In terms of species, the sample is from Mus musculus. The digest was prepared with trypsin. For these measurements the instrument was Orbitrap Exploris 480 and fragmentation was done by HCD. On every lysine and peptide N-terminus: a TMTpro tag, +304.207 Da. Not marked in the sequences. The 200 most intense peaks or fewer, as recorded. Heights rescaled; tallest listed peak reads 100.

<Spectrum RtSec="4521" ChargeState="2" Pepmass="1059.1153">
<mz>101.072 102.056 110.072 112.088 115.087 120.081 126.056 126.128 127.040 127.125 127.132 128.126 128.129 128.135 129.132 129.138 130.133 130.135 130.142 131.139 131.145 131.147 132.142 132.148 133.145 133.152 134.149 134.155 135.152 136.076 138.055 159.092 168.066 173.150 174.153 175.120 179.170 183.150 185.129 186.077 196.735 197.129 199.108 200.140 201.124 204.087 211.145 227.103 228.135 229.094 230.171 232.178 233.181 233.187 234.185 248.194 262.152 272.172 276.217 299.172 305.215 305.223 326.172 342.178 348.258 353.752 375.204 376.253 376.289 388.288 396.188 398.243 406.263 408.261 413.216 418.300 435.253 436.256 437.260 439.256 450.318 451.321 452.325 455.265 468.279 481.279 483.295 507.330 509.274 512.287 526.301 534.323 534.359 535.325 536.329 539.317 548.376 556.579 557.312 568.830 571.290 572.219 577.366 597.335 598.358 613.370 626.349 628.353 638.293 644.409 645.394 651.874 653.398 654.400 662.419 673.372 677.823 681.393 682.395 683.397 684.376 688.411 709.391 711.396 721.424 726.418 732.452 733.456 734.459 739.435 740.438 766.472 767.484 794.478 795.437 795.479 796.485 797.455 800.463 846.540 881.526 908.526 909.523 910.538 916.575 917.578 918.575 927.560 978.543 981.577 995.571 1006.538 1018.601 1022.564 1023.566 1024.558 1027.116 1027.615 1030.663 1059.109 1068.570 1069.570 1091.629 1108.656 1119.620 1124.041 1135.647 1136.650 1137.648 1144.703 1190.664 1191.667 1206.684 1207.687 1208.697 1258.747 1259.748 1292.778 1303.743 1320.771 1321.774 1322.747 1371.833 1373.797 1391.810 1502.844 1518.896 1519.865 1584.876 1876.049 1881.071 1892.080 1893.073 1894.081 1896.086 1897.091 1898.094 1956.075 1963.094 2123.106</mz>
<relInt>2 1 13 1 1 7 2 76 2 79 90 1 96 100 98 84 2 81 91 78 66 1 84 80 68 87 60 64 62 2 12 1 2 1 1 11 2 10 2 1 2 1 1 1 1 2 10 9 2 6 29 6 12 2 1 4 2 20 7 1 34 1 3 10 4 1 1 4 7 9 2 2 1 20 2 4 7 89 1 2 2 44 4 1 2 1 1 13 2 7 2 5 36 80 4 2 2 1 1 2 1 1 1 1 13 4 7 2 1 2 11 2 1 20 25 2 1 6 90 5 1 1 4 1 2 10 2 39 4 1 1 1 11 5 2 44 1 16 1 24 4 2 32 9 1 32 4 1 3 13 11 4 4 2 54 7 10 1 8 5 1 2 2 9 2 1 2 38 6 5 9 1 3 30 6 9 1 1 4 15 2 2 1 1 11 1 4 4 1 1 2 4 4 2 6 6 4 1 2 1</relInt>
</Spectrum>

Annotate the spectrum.
y1 (451.32), y2 (598.36), y3 (726.42), y4 (797.46), y5 (910.54), y6 (981.58), y9 (1322.75), b1 (436.26), b2 (535.33), b3 (682.40), b4 (795.48), b5 (909.52), b6 (1023.57), b7 (1136.65), b8 (1207.69), b9 (1320.77), b10 (1391.81), b11 (1519.87), y2-CH4SO (534.36), y3-CH4SO (662.42), y3-NH3 (709.39), y4-CH4SO (733.46), y5-CH4SO (846.54), y6-CH4SO (917.58), y7-CH4SO (1030.66), y7-NH3^2+ (539.32), y8-CH4SO (1144.70), y9-CH4SO (1258.75), y10-CH4SO (1371.83), y11-CH4SO (1518.90), b6-NH3 (1006.54), b7-NH3 (1119.62), b8-NH3 (1190.66), b9-NH3 (1303.74), b10-H2O (1373.80), b11-NH3 (1502.84), a1 (408.26), a2 (507.33), a3 (654.40), a4 (767.48), a5 (881.53), a6 (995.57), a7 (1108.66), a9 (1292.78), precursor-CH4SO^2+ (1027.12), precursor^2+ (1059.11), IA internal (185.13), IN-CO internal (200.14), IN internal (228.14), NN internal (229.09), NIA internal (299.17), INN internal (342.18), FIN internal (375.20), NNIA internal (413.22), INNI internal (455.27), imm(Q) (101.07), imm(F) (120.08), whole tag (305.22), reporter (126.13), reporter (127.13), reporter (127.13), reporter (128.13), reporter (128.13), reporter (128.14), reporter (129.13), reporter (129.14), reporter (130.13), reporter (130.14), reporter (130.14), reporter (131.14), reporter (131.15), reporter (131.15), reporter (132.14), reporter (132.15), reporter (133.15), reporter (133.15), reporter (134.15), reporter (134.16), reporter (135.15), b1 13C (437.26), y1 13C (452.33), b2 13C (536.33), b3 13C (683.40), y4-CH4SO 13C (734.46), b4 13C (796.49), y6-CH4SO 13C (918.58), precursor-CH4SO^2+ 13C (1027.62), b7 13C (1137.65), b8-NH3 13C (1191.67), b8 13C (1208.70), y9-CH4SO 13C (1259.75), b9 13C (1321.77)

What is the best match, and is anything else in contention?
1. MVFINNIALAQM[Oxidation]K - 99%

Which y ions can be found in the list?
y1, y2, y3, y4, y5, y6 and y9.

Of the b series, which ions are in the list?
b1, b2, b3, b4, b5, b6, b7, b8, b9, b10 and b11.